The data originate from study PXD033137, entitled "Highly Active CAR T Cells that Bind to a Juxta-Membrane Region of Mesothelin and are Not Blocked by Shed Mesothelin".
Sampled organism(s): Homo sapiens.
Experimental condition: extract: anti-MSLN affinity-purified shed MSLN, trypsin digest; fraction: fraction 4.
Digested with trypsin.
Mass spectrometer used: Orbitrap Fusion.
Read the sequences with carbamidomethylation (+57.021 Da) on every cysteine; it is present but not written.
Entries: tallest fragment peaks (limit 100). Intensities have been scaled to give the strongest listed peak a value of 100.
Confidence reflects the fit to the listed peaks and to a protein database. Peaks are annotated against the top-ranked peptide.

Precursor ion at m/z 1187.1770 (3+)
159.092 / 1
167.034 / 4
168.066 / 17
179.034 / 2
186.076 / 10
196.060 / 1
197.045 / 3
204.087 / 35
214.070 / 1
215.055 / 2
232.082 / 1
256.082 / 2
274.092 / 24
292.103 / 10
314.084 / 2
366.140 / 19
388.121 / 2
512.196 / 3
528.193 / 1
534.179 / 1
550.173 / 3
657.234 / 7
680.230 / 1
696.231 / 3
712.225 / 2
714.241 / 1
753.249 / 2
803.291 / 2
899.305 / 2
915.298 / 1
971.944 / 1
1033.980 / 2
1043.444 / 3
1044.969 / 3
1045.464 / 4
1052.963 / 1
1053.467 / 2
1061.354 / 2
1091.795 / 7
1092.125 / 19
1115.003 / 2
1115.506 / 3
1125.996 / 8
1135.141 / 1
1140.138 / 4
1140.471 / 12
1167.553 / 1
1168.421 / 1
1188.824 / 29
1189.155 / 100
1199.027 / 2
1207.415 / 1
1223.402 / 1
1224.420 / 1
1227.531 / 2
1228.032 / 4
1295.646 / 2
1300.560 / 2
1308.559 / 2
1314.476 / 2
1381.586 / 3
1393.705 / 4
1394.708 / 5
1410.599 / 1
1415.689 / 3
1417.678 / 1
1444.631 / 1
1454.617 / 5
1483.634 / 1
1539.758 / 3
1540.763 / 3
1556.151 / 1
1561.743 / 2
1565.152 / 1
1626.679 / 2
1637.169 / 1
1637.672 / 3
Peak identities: no ion series assigned
Peptide candidates: no confident match